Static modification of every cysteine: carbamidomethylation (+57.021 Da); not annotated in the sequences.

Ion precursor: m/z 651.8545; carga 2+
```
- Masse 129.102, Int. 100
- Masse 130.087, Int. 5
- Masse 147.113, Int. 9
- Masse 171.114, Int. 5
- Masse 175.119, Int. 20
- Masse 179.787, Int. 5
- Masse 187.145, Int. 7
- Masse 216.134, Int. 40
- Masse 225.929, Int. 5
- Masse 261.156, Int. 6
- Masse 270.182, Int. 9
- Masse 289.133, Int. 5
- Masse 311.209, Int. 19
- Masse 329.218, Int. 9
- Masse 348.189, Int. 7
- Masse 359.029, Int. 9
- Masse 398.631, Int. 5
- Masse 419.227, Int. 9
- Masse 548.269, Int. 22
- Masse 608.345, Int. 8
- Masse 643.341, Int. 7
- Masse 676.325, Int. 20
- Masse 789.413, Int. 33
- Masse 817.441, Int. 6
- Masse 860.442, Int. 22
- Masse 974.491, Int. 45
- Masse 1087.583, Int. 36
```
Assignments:
m/z 147.113: y1 +K
m/z 261.156: y3 +GG
m/z 348.189: y4 +S
m/z 419.227: y5 +A
m/z 548.269: y6 +E
m/z 676.325: y7 +Q
m/z 789.413: y8 +L
m/z 860.442: y9 +A
m/z 974.491: y10 +N
m/z 1087.583: y11 +L
m/z 608.345: y12 2+ +K
m/z 216.134: b2 +SK
m/z 329.218: b3 +L
m/z 129.102: y1-H2O
m/z 130.087: y1-NH3
m/z 311.209: b3-H2O
m/z 643.341: p-NH3 2+
Candidate: SKLNALQEASGGK
Assignment confidence: 0.99
Competing matches: nothing close
Modified residues: none
Elemental formula: C54H95N17O20
Calculated mass: 1301.6939 Da
Precursor mass error: +0.4 ppm
Explained intensity: 84%
Bonds covered: 11 of 12
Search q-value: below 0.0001
From protein: Acetyltransferase component of pyruvate dehydrogenase complex (LOC101244498, A0A3Q7H441)
Protein positions: 365-377

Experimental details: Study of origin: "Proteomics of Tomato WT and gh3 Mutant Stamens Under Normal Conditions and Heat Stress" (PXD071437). Source organism: Solanum lycopersicum. Conditions of this sample: strain: Micro-Tom; material: stamens from 10 mm floral buds. The protease here was trypsin. Recorded on Q Exactive.